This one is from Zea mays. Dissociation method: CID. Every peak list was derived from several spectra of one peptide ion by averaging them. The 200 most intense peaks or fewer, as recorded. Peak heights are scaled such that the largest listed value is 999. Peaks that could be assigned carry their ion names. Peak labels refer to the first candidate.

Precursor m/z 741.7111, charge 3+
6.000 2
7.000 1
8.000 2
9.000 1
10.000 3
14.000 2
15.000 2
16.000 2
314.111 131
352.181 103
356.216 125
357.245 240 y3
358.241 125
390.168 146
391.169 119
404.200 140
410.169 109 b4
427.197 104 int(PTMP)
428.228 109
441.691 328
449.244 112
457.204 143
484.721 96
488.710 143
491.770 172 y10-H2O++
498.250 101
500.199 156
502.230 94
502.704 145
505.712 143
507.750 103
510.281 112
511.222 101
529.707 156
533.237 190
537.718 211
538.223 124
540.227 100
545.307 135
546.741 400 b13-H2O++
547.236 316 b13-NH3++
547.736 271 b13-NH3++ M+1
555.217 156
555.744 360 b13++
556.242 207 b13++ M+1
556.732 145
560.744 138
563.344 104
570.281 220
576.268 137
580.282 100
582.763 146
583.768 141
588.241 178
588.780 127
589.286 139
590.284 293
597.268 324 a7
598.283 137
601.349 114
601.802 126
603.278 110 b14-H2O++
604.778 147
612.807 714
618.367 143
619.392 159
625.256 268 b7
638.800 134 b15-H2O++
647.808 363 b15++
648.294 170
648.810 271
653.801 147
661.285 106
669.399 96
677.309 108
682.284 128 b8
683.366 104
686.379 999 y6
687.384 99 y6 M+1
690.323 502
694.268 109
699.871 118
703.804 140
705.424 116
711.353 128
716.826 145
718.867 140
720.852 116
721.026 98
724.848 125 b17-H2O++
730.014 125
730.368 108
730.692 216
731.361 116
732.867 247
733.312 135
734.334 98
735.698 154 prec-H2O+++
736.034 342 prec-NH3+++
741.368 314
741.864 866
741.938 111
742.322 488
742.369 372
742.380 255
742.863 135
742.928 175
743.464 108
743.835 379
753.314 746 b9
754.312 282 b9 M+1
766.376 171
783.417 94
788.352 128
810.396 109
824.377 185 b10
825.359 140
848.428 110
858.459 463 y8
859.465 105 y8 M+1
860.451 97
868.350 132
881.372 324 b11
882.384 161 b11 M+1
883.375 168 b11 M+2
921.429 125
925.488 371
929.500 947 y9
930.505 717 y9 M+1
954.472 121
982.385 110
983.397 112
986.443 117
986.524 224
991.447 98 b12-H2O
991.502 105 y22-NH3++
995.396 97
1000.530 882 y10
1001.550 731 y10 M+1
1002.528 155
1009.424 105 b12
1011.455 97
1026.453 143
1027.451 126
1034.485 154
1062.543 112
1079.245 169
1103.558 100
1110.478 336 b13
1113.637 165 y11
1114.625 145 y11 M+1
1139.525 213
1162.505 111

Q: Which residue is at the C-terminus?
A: The residue is lysine (K).

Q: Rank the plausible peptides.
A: SHGQGSAGAAGQTLAATAPTMPLK
Probability: 0.99
Competing matches: nothing close

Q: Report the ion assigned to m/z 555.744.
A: At m/z 555.744: b13++, corresponding to the first 13 residues (SHGQGSAGAAGQT), charge 2+.

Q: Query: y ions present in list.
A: y3, y6, y8, y9, y10 and y11.

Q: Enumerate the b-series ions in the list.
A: b4, b7, b8, b9, b10, b11, b12, b13 and b15.

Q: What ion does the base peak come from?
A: Ion: y6. m/z: 686.379. Corresponds to the last 6 residues (PTMPLK), charge 1+.